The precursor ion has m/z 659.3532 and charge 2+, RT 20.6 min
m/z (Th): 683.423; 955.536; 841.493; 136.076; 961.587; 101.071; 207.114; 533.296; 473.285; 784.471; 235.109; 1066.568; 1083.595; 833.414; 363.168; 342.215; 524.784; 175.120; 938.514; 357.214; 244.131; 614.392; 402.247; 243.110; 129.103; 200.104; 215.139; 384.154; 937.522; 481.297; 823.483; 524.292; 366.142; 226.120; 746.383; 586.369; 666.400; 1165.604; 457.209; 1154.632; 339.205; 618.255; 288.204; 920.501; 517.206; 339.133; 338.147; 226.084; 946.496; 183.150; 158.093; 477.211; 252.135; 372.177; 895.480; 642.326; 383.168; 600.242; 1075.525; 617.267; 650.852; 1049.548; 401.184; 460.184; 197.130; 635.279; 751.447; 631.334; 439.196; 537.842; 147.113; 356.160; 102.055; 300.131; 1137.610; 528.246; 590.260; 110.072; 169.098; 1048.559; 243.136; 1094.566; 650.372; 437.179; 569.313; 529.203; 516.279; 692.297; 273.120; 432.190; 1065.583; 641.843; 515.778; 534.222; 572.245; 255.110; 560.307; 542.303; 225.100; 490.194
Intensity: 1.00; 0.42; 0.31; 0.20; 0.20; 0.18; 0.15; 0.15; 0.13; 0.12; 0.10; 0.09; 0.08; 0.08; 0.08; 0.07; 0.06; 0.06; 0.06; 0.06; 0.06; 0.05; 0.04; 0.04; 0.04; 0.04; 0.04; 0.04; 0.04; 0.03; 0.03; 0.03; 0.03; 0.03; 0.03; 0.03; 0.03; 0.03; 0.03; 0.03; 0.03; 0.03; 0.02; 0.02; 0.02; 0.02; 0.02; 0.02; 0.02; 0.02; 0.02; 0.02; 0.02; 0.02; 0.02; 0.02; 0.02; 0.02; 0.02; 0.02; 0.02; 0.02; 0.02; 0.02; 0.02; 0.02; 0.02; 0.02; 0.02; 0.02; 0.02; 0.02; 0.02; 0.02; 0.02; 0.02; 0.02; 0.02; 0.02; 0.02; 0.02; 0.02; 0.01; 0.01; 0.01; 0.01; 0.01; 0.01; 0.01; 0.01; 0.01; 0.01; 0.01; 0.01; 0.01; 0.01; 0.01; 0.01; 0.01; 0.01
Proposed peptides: {"YAQNGTPIANLR": 0.99}
Modified residues: none
Chemical formula: C57H92N18O18
Share of listed intensity explained: 70%
Bonds covered: 11 of 11
Protein: Single-stranded DNA-binding protein (ssb, Q729X5)
Protein positions: 19-30
Precursor neutral mass: 1316.692 Da
Stretches of unproven order: none
Assignments: 101.071 (imm. Q), 136.076 (imm. Y), 158.093 (y1-NH3), 175.120 (y1), 200.104 (int(AQ)), 207.114 (a2), 235.109 (b2), 243.110 (int(QN)), 255.110 (int(NGT-H2O)), 273.120 (int(NGT)), 288.204 (y2), 300.131 (int(QNG)), 342.215 (y6 2+), 363.168 (b3), 402.247 (y3), 460.184 (b4-NH3), 473.285 (y4), 477.211 (b4), 517.206 (b5-NH3), 533.296 (y10-H2O 2+), 542.303 (y10 2+), 586.369 (y5), 617.267 (b6-H2O), 618.255 (b6-NH3), 635.279 (b6), 666.400 (y6-NH3), 683.423 (y6), 784.471 (y7), 823.483 (y8-H2O), 841.493 (y8), 937.522 (y9-H2O), 938.514 (y9-NH3), 955.536 (y9), 1065.583 (y10-H2O), 1066.568 (y10-NH3), 1083.595 (y10), 1137.610 (y11-NH3), 1154.632 (y11)

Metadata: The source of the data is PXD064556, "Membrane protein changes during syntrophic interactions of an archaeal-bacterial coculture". The study's record names Nitratidesulfovibrio vulgaris str. Hildenborough and Methanococcus maripaludis S2. Conditions of this sample: material: whole cells; medium: CCMA medium, anaerobic, 37 °C; time: stationary phase. Enzyme: trypsin. Instrument: Orbitrap Exploris 480; fragmentation: HCD.